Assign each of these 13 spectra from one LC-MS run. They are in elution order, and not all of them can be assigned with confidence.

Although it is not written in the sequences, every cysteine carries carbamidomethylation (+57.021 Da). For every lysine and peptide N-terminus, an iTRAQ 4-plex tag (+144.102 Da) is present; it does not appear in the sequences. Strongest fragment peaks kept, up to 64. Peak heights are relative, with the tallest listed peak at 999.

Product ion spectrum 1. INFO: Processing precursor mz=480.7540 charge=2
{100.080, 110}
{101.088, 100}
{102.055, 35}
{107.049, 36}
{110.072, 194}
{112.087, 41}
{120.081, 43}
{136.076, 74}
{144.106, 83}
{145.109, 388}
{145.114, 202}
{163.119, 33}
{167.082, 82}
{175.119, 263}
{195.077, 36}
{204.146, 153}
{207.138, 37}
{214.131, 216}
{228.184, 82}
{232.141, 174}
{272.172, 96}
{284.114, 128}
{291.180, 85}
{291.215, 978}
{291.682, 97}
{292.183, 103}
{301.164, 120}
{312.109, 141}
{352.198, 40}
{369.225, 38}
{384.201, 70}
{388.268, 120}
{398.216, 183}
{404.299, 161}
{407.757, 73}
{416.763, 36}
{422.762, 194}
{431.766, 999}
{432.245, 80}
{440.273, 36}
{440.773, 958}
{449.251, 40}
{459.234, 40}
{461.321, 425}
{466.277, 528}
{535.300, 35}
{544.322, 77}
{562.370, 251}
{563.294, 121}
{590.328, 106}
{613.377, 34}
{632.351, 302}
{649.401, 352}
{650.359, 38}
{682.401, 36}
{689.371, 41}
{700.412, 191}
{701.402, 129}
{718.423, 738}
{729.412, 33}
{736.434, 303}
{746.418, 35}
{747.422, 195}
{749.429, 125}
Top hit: unidentified

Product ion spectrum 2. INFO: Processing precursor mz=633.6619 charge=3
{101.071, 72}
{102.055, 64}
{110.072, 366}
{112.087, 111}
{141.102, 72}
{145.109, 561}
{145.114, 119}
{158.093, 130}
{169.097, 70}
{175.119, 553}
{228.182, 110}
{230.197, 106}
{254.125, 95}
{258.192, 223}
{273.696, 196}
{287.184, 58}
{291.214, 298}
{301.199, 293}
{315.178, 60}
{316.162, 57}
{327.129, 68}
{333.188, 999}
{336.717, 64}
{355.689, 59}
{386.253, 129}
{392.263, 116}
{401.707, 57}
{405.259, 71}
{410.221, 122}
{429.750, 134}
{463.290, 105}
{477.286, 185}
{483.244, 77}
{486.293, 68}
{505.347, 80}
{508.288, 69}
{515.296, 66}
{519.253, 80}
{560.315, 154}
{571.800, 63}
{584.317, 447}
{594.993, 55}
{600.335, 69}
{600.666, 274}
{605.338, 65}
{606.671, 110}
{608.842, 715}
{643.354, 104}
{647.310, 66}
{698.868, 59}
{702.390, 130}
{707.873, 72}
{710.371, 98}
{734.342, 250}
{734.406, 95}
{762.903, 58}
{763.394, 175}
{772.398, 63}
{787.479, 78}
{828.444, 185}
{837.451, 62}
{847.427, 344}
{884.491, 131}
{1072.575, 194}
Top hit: unassigned

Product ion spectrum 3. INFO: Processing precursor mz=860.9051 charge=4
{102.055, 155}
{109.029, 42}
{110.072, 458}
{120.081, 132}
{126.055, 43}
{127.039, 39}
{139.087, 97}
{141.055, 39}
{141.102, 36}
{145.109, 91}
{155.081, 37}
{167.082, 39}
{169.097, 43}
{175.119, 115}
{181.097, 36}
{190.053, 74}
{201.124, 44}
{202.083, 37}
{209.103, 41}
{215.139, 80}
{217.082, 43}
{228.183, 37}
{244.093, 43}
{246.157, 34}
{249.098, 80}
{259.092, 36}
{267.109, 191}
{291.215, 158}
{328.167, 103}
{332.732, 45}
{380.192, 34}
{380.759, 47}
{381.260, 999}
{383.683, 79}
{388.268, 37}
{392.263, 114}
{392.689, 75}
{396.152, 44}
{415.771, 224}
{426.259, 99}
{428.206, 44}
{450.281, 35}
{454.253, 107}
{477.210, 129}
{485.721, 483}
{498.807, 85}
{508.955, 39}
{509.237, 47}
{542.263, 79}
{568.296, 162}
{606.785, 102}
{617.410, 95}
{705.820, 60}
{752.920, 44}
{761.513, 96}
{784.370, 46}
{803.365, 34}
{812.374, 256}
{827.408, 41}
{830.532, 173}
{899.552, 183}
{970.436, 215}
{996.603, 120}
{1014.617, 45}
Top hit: no reliable match

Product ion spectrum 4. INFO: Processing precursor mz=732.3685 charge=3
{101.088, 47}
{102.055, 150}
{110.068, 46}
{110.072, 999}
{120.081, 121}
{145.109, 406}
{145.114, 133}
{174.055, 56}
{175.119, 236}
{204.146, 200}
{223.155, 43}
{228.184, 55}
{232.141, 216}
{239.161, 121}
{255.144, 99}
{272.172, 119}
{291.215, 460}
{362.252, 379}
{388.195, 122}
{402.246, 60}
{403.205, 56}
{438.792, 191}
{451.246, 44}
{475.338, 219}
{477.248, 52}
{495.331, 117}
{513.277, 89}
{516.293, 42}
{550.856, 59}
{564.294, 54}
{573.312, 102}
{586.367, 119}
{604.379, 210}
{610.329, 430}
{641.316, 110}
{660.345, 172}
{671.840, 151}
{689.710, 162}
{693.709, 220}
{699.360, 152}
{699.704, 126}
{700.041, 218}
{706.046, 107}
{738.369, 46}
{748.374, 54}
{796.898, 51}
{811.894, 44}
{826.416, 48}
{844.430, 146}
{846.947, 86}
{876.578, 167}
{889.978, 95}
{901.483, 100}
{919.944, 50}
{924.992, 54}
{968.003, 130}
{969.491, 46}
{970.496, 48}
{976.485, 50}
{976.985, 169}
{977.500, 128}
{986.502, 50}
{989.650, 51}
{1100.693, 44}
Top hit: not identified

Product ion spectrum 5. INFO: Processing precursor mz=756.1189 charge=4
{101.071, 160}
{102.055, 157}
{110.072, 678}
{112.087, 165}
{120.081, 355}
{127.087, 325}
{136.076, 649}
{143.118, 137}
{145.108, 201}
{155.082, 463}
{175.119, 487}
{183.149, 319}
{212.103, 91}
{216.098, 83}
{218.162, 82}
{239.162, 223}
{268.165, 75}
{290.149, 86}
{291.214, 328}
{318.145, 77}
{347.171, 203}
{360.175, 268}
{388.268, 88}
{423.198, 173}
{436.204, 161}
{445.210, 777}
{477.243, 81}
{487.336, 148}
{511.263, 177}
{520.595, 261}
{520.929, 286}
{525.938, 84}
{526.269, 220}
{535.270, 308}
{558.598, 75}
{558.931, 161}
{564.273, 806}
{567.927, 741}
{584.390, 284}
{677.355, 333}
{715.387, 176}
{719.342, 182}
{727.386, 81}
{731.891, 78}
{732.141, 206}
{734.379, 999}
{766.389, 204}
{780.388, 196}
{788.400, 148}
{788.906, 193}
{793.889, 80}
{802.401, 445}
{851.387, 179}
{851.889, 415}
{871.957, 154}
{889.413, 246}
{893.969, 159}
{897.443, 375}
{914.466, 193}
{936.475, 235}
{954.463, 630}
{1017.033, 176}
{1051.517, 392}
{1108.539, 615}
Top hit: none found

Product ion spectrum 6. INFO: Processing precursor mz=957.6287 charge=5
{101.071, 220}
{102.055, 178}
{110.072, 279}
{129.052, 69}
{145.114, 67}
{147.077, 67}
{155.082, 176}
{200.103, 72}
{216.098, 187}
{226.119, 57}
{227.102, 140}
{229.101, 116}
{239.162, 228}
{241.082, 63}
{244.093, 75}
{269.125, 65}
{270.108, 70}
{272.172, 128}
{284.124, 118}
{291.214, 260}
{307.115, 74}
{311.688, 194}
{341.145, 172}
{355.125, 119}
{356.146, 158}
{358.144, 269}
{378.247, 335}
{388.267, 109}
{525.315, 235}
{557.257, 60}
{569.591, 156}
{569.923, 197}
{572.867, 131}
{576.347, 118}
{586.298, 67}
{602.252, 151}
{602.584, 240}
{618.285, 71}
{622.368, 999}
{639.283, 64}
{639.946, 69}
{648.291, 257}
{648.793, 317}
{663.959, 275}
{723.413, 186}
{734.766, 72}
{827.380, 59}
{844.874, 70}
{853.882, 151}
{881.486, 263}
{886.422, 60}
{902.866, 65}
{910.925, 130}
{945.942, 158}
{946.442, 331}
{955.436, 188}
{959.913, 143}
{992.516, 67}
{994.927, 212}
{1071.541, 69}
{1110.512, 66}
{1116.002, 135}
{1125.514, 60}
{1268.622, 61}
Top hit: no confident match

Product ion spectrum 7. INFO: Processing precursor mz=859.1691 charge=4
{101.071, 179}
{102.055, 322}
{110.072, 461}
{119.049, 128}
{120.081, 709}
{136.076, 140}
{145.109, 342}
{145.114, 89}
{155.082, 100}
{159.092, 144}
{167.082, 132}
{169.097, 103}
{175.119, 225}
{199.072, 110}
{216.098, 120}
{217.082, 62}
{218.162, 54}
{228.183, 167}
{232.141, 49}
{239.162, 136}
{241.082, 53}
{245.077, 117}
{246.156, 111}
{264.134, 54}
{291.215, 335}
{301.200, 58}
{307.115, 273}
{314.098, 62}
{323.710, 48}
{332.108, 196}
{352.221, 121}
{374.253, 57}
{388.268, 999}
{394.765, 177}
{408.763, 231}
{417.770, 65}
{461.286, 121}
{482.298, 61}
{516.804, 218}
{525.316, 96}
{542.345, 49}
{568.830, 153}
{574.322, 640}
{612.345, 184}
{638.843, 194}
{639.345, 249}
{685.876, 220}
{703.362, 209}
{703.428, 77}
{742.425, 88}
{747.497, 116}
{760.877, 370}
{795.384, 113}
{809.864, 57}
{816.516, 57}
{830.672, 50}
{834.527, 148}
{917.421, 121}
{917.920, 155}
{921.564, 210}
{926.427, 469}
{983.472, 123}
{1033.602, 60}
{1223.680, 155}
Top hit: unidentified

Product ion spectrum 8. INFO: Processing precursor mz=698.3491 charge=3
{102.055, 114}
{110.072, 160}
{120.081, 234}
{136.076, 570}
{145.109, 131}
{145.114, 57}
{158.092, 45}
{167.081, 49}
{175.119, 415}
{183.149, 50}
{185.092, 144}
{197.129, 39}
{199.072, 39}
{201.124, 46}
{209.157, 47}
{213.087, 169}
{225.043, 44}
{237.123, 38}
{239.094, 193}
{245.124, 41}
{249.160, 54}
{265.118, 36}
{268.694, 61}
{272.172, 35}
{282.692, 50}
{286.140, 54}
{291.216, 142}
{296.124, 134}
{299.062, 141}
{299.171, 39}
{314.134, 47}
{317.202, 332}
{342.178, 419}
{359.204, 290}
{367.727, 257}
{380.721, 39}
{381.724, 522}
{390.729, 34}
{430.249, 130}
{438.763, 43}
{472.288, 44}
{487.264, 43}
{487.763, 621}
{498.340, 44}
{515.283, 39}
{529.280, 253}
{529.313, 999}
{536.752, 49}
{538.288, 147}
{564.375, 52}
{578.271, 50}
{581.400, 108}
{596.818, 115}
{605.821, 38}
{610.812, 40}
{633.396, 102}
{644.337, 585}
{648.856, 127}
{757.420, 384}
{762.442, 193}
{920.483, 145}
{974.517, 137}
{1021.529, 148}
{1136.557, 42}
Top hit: unknown

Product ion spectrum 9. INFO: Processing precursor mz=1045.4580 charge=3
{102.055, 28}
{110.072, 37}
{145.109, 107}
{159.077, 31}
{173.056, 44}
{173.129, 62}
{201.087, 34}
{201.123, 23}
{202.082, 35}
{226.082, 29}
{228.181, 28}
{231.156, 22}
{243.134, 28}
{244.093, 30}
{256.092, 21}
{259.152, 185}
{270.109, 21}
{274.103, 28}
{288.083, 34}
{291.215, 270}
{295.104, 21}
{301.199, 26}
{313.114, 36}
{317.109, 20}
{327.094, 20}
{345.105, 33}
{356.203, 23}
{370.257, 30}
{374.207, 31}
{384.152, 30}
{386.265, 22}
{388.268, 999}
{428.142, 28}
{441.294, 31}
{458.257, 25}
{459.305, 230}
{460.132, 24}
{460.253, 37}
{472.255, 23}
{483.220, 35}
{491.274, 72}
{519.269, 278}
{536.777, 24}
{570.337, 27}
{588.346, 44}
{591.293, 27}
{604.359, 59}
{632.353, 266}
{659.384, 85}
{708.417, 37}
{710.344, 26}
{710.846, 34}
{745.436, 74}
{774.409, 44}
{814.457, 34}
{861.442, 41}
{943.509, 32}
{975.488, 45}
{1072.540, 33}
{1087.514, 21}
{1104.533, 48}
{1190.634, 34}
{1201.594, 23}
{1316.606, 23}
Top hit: no reliable match

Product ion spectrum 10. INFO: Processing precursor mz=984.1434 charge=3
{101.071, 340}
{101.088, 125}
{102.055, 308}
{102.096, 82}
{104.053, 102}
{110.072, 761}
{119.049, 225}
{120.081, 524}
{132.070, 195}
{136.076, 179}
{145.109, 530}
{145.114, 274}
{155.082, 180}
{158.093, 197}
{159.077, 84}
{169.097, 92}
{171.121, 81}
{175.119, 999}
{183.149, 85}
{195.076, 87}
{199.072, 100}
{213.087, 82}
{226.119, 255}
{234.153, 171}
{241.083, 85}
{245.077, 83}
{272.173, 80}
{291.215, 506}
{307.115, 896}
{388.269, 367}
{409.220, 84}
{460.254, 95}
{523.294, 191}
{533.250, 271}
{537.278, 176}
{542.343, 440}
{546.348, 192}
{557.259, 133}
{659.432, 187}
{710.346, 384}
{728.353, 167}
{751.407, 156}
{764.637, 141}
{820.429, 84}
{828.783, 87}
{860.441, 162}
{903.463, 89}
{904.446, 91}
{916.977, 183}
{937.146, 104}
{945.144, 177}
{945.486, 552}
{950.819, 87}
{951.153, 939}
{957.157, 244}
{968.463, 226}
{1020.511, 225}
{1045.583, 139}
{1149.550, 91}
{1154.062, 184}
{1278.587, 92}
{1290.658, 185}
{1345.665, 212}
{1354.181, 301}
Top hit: not identified

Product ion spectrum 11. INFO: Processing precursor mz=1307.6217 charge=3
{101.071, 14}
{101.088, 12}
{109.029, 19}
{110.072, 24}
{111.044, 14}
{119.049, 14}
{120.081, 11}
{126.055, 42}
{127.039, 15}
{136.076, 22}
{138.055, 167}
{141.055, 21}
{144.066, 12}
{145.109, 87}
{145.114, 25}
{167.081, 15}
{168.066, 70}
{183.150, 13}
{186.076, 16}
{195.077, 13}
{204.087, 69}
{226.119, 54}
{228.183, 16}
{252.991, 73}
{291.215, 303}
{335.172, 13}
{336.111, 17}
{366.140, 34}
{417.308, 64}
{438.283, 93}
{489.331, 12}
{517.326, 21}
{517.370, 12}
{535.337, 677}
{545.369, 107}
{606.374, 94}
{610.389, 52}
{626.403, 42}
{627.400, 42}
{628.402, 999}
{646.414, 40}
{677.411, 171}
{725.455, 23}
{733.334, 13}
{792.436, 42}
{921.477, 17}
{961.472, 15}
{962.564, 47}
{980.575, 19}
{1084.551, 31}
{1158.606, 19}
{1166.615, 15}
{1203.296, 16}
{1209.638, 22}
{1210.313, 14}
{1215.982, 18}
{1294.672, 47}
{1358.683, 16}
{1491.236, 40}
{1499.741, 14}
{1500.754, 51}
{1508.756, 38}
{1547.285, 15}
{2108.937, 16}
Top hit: unidentified

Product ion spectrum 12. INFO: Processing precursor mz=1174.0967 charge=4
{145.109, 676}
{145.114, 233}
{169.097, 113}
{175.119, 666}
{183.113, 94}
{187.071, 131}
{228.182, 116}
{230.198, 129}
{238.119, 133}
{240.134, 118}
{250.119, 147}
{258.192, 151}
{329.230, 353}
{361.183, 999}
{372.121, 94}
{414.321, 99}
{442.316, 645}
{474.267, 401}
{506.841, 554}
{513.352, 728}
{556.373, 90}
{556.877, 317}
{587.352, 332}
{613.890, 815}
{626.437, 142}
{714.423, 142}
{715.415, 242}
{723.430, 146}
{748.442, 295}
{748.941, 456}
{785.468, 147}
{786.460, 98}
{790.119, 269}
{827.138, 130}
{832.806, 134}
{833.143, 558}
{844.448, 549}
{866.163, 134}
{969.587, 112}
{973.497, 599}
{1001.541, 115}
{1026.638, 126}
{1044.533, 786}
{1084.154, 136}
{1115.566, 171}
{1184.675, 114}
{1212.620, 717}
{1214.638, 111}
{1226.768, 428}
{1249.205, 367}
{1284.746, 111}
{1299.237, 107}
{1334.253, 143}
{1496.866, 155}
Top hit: unassigned

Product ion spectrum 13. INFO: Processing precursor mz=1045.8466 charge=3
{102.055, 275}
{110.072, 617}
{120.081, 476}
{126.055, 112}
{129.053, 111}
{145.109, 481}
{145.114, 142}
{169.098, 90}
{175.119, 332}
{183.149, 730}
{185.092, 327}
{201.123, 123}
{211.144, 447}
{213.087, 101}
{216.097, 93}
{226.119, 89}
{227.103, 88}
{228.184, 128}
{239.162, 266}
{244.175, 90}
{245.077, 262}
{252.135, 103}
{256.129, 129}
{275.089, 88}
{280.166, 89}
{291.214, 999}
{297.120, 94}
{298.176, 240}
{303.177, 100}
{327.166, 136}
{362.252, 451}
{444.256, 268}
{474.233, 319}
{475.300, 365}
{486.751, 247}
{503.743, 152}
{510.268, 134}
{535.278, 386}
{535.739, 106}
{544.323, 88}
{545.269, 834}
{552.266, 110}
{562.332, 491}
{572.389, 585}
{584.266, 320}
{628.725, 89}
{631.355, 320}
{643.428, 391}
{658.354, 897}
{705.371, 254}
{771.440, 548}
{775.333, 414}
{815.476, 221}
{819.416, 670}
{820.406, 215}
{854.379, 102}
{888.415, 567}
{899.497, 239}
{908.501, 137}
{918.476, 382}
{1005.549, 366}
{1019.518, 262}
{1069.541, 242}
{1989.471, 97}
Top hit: no peptide assigned

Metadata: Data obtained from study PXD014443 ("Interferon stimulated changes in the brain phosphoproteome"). In terms of species, the sample is from Mus musculus. Sample conditions: material: primary astrocytes; extract: singly phosphorylated peptides; fraction: 2. enzyme=trypsin. These spectra were measured on Q Exactive.